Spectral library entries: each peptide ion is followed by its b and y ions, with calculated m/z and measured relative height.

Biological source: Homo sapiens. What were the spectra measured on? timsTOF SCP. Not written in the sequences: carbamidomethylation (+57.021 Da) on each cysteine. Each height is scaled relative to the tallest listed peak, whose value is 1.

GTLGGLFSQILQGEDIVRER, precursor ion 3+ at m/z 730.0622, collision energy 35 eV
499.287:0.677 (b_6)
607.828:1.000 (y_10^2)
672.415:0.075 (y_5)
728.399:0.895 (y_12^2)
771.915:0.617 (y_13^2)
845.450:0.917 (y_14^2)
901.992:0.594 (y_15^2)
930.502:0.481 (y_16^2)
959.013:0.729 (y_17^2)

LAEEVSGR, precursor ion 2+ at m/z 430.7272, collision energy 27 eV
314.171:0.502 (b_3)
418.241:0.200 (y_4)
547.283:0.721 (y_5)
676.326:1.000 (y_6)
747.363:0.924 (y_7)

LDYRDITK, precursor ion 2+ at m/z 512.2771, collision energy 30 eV
248.160:0.409 (y_2)
548.283:0.754 (b_4)
632.373:0.227 (y_5)
663.310:1.000 (b_5)
776.394:0.600 (b_6)
795.436:0.582 (y_6)
877.441:0.791 (b_7)
910.463:0.937 (y_7)

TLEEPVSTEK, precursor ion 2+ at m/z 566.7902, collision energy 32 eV
215.139:0.315 (b_2)
344.182:0.374 (b_3)
377.203:0.547 (y_3)
464.235:0.689 (y_4)
473.224:0.320 (b_4)
563.304:0.581 (y_5)
660.356:1.000 (y_6)
789.399:0.212 (y_7)
918.441:0.443 (y_8)
1031.526:0.355 (y_9)

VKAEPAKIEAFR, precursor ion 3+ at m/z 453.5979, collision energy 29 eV
299.208:0.209 (b_3)
318.179:0.199 (y_5^2)
322.187:0.187 (y_2)
382.227:0.442 (y_6^2)
393.224:0.344 (y_3)
417.745:0.265 (y_7^2)
428.250:0.179 (b_4)
466.272:0.762 (y_8^2)
522.267:1.000 (y_4)
525.303:0.160 (b_5)
530.793:0.243 (y_9^2)
566.311:0.398 (y_10^2)
596.340:0.147 (b_6)
630.359:0.270 (y_11^2)
635.351:0.651 (y_5)
724.435:0.093 (b_7)
763.446:0.430 (y_6)
834.483:0.292 (y_7)
931.536:0.455 (y_8)
1131.616:0.155 (y_10)

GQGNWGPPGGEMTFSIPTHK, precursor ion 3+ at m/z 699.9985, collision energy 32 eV
284.172:0.208 (y_2)
298.182:0.426 (y_5^2)
357.152:0.333 (b_4)
385.219:0.308 (y_3)
415.232:0.458 (y_7^2)
465.756:0.478 (y_8^2)
482.272:0.401 (y_4)
543.231:0.446 (b_5)
595.356:0.199 (y_5)
600.253:0.263 (b_6)
624.308:0.353 (y_11^2)
652.819:0.365 (y_12^2)
682.388:0.609 (y_6)
701.345:0.343 (y_13^2)
749.872:1.000 (y_14^2)
778.382:0.439 (y_15^2)
829.457:0.292 (y_7)
871.422:0.221 (y_16^2)
928.443:0.276 (y_17^2)
930.504:0.205 (y_8)
956.954:0.282 (y_18^2)
976.441:0.131 (b_19^2)
1037.443:0.099 (b_11)
1061.545:0.359 (y_9)
1498.736:0.311 (y_14)

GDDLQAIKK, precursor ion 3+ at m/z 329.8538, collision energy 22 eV
275.208:0.924 (y_2)
388.292:0.739 (y_3)
408.253:1.000 (y_7^2)
459.329:0.739 (y_4)
587.388:0.412 (y_5)
700.472:0.790 (y_6)

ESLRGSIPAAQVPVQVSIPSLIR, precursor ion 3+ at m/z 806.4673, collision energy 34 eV
456.251:0.946 (b_9^2)
491.769:0.723 (b_10^2)
555.799:0.900 (b_11^2)
585.372:0.708 (y_5)
604.872:0.815 (y_11^2)
605.333:0.077 (b_12^2)
654.406:1.000 (y_12^2)
698.456:0.769 (y_6)
743.405:0.677 (b_7)
753.954:0.977 (y_14^2)
767.423:0.669 (b_15^2)
785.488:0.516 (y_7)
837.999:0.800 (y_16^2)
884.556:0.531 (y_8)
911.495:0.569 (b_9)
1110.590:0.469 (b_11)
1208.736:0.508 (y_11)
1209.659:0.362 (b_12)

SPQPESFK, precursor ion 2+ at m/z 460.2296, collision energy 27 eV
313.151:0.145 (b_3)
381.213:0.289 (y_3)
510.256:0.240 (y_4)
539.246:0.229 (b_5)
607.309:1.000 (y_5)
626.278:0.149 (b_6)
735.367:0.233 (y_6)
773.346:0.130 (b_7)
832.420:0.260 (y_7)

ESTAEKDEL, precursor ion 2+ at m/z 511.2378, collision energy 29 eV
217.082:0.125 (b_2)
261.145:0.140 (y_2)
318.130:0.060 (b_3)
376.171:0.068 (y_3)
389.167:0.192 (b_4)
504.266:1.000 (y_4)
518.209:0.055 (b_5)
633.309:0.854 (y_5)
646.304:0.088 (b_6)
704.346:0.483 (y_6)
761.331:0.141 (b_7)
805.394:0.512 (y_7)
890.374:0.198 (b_8)
892.426:0.154 (y_8)

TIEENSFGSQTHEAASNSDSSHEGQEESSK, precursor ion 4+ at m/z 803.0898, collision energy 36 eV
344.182:0.507 (b_3)
473.224:0.515 (b_4)
515.725:1.000 (y_9^2)
587.267:0.753 (b_5)
801.855:0.486 (b_15^2)
804.324:0.398 (y_15^2)
875.362:0.913 (y_17^2)
939.883:0.609 (y_18^2)

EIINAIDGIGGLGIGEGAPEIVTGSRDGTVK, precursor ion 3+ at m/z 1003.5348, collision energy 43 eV
338.193:0.469 (y_6^2)
356.218:0.598 (b_3)
404.250:0.598 (y_4)
470.261:0.402 (b_4)
541.298:1.000 (b_5)
654.382:0.622 (b_6)
679.867:0.756 (y_13^2)
715.386:0.665 (y_14^2)
769.409:0.445 (b_7)
826.430:0.530 (b_8)
836.929:0.567 (y_17^2)
920.480:0.421 (y_9)
939.515:0.366 (b_9)
978.523:0.518 (y_20^2)
1035.545:0.323 (y_22^2)
1053.557:0.378 (b_11)
1120.598:0.591 (y_24^2)
1166.642:0.488 (b_12)
1178.111:0.311 (y_25^2)
1234.653:0.433 (y_26^2)
1358.727:0.427 (y_13)

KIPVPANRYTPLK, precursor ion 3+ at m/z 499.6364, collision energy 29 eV
242.186:0.324 (b_2)
357.250:0.410 (y_3)
458.297:0.191 (y_4)
530.301:1.000 (y_9^2)
579.835:0.461 (y_10^2)
619.356:0.444 (b_11^2)
628.362:0.799 (y_11^2)
684.904:0.345 (y_12^2)
777.462:0.317 (y_6)
962.542:0.188 (y_8)
1059.595:0.218 (y_9)

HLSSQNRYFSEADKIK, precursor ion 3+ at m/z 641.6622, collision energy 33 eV
277.140:0.712 (b_5^2)
338.182:0.517 (b_3)
388.292:0.907 (y_3)
503.319:0.458 (y_4)
567.278:0.249 (b_9^2)
574.356:0.332 (y_5)
610.794:0.537 (b_10^2)
675.315:0.527 (b_11^2)
710.834:0.517 (b_12^2)
768.347:0.424 (b_13^2)
793.402:0.625 (y_13^2)
832.395:0.522 (b_14^2)
836.918:1.000 (y_14^2)
888.937:0.458 (b_15^2)
893.460:0.644 (y_15^2)
1133.549:0.181 (b_9)